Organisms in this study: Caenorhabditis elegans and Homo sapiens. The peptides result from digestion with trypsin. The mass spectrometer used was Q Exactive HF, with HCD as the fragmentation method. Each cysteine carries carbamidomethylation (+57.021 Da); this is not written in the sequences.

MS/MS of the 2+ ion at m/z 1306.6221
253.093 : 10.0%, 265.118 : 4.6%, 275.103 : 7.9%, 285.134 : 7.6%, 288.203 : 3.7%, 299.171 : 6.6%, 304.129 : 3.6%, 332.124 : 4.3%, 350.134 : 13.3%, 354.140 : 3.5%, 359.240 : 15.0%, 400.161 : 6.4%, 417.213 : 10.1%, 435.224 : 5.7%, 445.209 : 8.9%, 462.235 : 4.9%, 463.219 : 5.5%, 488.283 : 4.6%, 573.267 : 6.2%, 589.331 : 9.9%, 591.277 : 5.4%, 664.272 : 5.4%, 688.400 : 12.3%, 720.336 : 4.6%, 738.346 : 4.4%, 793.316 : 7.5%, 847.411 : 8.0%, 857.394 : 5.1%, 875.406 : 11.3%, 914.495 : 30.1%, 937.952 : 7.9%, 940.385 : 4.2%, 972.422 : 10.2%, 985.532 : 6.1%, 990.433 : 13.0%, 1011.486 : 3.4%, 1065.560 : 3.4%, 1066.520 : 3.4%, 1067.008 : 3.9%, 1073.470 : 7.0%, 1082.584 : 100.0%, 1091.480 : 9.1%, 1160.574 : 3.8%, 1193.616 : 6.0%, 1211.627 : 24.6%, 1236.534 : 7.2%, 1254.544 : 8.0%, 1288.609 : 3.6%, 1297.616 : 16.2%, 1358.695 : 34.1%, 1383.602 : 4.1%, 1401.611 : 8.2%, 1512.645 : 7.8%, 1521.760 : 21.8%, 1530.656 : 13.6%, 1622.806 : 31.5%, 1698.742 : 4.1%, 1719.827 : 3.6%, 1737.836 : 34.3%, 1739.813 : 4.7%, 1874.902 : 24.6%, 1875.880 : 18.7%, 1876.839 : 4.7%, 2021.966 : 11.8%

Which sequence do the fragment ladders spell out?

With m/z 1306.6221 and charge 2+, the precursor has a neutral mass of 2611.230 Da.

y ladder, read from the C-terminal end, beginning with water plus a proton (19.018):
y2 288.203: +269.185 = a gap, perhaps L/I + R
y3 359.240: +71.037 = A
y4 488.283: +129.043 = E
y5 589.331: +101.048 = T
y6 688.400: +99.069 = V
y8 914.495: +226.095 = a gap, perhaps E + P
y9 985.532: +71.037 = A
y10 1082.584: +97.052 = P
y11 1211.627: +129.043 = E
y12 1358.695: +147.068 = F
y13 1521.760: +163.065 = Y
y14 1622.806: +101.046 = T
y15 1737.836: +115.030 = D
y16 1874.902: +137.066 = H
y17 2021.966: +147.064 = F
End of the y ladder to MH+: 590.27 = a gap that this step does not resolve

b ions read from the N-terminal end; the starting point is a proton (1.007):
b? 350.134: +349.127 = a gap, perhaps W + Y
b? 463.219: +113.085 = L/I
b? 591.277: +128.058 = Q
b? 738.346: +147.069 = F
b? 875.406: +137.060 = H
b? 990.433: +115.027 = D
b? 1091.480: +101.047 = T
b? 1254.544: +163.064 = Y
b? 1401.611: +147.067 = F
b? 1530.656: +129.045 = E
b? 1698.742: +168.086 = a gap, perhaps A + P

What the steps support is <349.127>LQFHDTYFEPA<226.095>VTEA<269.185>; they leave the rest open. Each L may be isoleucine.

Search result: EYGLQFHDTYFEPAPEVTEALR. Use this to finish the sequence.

349.127 = EYG (calculated 349.127)
226.095 = PE (calculated 226.095)
269.185 = LR (calculated 269.185)
The whole peptide comes to 2611.223 Da, against 2611.230 measured.

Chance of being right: 0.99
Fragment ions: [(253.09, "int HD"), (265.12, "a_2"), (275.10, "b_2-H2O"), (285.13, "int FH"), (288.20, "y_2"), (299.17, "int GLQ"), (332.12, "b_3-H2O"), (350.13, "b_3"), (354.14, "int HDT"), (359.24, "y_3"), (400.16, "int FHD"), (435.22, "a_4"), (445.21, "b_4-H2O"), (462.24, "int YGLQ"), (463.22, "b_4"), (488.28, "y_4"), (573.27, "b_5-H2O"), (589.33, "y_5"), (591.28, "b_5"), (688.40, "y_6"), (720.34, "b_6-H2O"), (738.35, "b_6"), (847.41, "a_7"), (857.39, "b_7-H2O"), (875.41, "b_7"), (914.50, "y_8"), (937.95, "y_16(2+)"), (972.42, "b_8-H2O"), (985.53, "y_9"), (990.43, "b_8"), (1011.49, "y_17(2+)"), (1065.56, "y_10-NH3"), (1067.01, "y_18-NH3(2+)"), (1073.47, "b_9-H2O"), (1082.58, "y_10"), (1091.48, "b_9"), (1160.57, "y_20(2+)"), (1193.62, "y_11-H2O"), (1211.63, "y_11"), (1236.53, "b_10-H2O"), (1254.54, "b_10"), (1297.62, "precursor-H2O(2+)"), (1358.70, "y_12"), (1383.60, "b_11-H2O"), (1401.61, "b_11"), (1512.65, "b_12-H2O"), (1521.76, "y_13"), (1530.66, "b_12"), (1622.81, "y_14"), (1698.74, "b_14"), (1719.83, "y_15-H2O"), (1737.84, "y_15"), (1874.90, "y_16"), (2021.97, "y_17")]